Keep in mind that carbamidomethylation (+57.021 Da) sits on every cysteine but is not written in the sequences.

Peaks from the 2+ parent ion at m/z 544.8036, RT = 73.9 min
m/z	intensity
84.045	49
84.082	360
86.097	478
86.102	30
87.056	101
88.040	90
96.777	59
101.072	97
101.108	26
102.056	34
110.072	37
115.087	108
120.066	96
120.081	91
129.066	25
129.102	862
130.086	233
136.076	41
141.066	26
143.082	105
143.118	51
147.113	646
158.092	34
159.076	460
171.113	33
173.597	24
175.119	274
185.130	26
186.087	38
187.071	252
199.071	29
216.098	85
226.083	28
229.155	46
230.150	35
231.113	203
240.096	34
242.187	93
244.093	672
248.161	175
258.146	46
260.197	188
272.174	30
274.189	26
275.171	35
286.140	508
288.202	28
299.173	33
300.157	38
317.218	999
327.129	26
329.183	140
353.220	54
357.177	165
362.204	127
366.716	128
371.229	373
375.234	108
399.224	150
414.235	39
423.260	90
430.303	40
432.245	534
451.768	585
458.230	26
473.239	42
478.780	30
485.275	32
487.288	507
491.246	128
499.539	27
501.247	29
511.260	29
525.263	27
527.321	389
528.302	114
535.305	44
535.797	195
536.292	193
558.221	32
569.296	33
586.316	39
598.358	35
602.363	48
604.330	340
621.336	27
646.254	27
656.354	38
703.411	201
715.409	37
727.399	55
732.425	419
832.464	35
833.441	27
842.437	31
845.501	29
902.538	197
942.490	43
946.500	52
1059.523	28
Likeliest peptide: DAGLKLENTK
ID confidence: firm
Formula: C46H81N13O17 | Matched intensity: 62% | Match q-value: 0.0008
Peak annotations: immonium E-H2O 84.045, immonium K-NH3 84.082, immonium L/I 86.097, immonium N 87.056, a1 88.040, int AG-CO 101.072, immonium K 101.108, immonium E 102.056, int AG 129.066, y1-H2O 129.102, y1-NH3 130.086, int GL-CO 143.118, y1 147.113, a2 159.076, int GL 171.113, b2 187.071, a3 216.098, b3-H2O 226.083, y2-H2O 230.150, int LK 242.187, b3 244.093, y2 248.161, a4 329.183, int KLE-H2O 353.220, b4 357.177, y3 362.204, y6++ 366.716, int KLE 371.229, y7++ 423.260, y8++ 451.768, y4-H2O 473.239, y9-NH3++ 478.780, b5 485.275, y9++ 487.288, y4 491.246, p-H2O++ 535.797, p-NH3++ 536.292, y5-H2O 586.316, b6 598.358, y5 604.330, b7 727.399, y6 732.425, y7 845.501, y8 902.538, b9 942.490

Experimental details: The proteins underwent trypsin digestion. Peptides were fragmented with HCD and the spectra were recorded on Q Exactive.